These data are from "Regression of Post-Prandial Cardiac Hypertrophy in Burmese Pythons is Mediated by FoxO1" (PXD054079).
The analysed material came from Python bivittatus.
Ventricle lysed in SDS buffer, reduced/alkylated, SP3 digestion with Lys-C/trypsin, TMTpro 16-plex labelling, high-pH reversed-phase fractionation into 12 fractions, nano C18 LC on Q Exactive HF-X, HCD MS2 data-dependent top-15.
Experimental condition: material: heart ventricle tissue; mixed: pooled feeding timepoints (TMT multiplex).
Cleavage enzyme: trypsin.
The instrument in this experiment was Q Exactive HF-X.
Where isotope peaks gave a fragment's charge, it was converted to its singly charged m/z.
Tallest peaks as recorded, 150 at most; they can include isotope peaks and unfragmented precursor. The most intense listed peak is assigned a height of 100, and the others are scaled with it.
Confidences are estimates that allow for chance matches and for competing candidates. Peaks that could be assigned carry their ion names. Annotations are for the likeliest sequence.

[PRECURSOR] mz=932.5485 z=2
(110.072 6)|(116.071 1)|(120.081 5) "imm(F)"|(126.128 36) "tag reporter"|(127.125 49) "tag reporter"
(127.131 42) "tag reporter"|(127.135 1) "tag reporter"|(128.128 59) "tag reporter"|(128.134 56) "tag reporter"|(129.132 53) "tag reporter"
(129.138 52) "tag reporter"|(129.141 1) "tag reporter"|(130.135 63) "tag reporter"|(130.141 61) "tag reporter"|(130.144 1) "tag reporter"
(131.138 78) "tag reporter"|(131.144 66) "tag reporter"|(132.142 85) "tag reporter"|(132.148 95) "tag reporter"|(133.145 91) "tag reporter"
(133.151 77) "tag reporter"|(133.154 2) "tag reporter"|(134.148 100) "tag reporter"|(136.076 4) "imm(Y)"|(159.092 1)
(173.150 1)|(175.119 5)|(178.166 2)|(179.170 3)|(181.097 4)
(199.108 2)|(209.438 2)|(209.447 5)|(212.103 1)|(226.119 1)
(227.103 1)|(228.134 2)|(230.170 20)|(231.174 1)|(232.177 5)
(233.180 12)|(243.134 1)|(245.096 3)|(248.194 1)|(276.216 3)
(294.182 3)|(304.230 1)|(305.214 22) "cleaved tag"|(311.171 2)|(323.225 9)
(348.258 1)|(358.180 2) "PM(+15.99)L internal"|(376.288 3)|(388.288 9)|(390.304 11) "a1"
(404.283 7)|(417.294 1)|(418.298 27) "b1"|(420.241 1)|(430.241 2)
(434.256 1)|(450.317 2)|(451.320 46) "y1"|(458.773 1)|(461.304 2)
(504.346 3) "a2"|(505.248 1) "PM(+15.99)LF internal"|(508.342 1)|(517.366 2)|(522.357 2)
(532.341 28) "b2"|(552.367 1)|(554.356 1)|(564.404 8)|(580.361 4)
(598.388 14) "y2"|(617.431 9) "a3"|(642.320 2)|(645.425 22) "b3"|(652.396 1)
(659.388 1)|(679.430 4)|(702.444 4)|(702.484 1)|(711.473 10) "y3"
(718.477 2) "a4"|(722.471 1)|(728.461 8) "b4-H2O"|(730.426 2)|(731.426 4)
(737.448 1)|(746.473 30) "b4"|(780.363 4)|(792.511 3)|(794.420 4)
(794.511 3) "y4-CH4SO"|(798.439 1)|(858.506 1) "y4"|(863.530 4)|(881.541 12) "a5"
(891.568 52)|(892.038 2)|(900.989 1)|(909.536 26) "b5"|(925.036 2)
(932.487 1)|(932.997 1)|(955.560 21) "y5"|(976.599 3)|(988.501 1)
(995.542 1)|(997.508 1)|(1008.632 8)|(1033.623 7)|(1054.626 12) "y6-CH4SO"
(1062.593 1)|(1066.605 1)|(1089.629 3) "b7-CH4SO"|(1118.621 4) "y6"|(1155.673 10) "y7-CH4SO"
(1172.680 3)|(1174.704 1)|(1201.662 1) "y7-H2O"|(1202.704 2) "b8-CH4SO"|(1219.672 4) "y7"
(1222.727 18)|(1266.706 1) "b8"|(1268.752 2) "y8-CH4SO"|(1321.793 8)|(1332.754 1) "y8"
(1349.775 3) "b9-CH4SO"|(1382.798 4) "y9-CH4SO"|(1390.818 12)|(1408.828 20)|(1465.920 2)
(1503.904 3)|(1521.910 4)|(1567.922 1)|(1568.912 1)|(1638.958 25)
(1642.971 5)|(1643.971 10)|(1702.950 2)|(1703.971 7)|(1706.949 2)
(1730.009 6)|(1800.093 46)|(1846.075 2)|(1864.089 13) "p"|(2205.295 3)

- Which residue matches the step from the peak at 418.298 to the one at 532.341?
  The spacing comes out at 114.043. That corresponds to asparagine (N), residue mass 114.043.

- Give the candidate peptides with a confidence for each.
    (+304.21)-LNITYPM(+15.99)LFK(+304.21) (0.99)

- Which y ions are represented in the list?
  y1, y2, y3, y4, y5, y6, y7 and y8.

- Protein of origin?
  Ubiquitin recognition factor in ER-associated degradation protein 1 (UFD1, A0A9F2KU15), residues 59 to 68.